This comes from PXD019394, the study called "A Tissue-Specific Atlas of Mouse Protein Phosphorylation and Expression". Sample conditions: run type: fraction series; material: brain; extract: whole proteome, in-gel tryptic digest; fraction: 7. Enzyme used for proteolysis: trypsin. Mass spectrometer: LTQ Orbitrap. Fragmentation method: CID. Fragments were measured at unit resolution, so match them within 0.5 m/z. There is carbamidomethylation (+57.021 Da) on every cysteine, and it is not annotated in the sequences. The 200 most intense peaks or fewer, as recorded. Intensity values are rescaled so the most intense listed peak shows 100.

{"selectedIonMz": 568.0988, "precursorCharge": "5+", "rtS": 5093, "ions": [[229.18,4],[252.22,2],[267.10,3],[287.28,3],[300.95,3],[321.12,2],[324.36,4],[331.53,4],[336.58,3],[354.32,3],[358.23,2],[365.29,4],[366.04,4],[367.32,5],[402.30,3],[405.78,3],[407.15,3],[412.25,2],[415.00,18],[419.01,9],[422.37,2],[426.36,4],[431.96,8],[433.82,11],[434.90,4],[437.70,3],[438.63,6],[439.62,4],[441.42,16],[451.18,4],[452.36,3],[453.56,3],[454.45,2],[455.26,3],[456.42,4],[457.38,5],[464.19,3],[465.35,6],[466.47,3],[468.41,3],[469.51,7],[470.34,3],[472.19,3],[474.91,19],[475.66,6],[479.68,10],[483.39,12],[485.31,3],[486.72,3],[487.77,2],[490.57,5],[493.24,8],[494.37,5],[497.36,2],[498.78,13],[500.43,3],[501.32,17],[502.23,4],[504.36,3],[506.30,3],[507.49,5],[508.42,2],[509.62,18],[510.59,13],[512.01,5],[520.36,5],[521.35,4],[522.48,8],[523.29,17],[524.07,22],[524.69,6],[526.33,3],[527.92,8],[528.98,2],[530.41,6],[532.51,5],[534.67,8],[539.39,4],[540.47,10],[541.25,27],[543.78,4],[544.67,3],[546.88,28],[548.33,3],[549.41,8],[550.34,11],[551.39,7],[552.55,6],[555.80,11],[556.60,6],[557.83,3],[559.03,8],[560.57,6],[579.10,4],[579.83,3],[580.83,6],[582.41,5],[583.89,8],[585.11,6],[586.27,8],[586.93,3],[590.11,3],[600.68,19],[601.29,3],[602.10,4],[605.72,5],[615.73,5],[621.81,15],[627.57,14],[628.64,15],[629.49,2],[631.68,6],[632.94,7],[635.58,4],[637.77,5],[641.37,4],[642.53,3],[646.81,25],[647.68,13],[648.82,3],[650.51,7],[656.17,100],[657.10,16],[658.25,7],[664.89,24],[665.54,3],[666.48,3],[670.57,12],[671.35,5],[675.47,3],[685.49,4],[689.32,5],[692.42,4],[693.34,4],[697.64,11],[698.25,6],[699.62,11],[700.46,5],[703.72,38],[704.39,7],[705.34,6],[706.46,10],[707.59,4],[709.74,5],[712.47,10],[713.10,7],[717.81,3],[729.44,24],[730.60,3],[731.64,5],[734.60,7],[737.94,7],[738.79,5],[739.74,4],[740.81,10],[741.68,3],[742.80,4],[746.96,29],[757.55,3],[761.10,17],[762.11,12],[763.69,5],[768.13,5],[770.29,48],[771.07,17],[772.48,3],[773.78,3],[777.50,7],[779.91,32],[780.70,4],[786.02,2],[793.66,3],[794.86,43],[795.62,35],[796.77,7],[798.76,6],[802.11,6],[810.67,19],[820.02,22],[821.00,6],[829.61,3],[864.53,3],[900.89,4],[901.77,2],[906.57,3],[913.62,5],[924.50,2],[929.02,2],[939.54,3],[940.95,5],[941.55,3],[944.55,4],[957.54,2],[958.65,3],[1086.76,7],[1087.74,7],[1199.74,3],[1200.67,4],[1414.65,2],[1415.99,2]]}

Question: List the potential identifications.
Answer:
1. AAGTTVVEVEEIVDIGSFAPEDIHIPK 0.99

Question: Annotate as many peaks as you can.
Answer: 402.30 is b5 | 415.00 is b9 2+ | 474.91 is y8 2+ | 483.39 is b6-H2O | 501.32 is b6 | 502.23 is b6 isotope | 546.88 is y15 3+ | 627.57 is y11 2+ or y17 3+ | 656.17 is y12 2+ | 670.57 is y18 3+ | 703.72 is y19 3+ | 712.47 is y13 2+ | 729.44 is b8 | 730.60 is b8 isotope | 761.10 is y14-H2O 2+ | 770.29 is y14 2+ | 810.67 is y15-H2O 2+ or b9-H2O | 957.54 is b10 | 1199.74 is b12

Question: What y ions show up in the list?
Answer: y8, y12, y13, y14, y15, y18 and y19.

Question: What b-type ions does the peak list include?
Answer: b5, b6, b8, b9, b10 and b12.

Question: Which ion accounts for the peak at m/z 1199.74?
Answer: m/z 1199.74 is labelled b12, which refers to the first 12 residues (AAGTTVVEVEEI), charge 1+.

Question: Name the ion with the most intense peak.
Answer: The m/z 656.17 peak is y12 2+, meaning the last 12 residues (GSFAPEDIHIPK), charge 2+.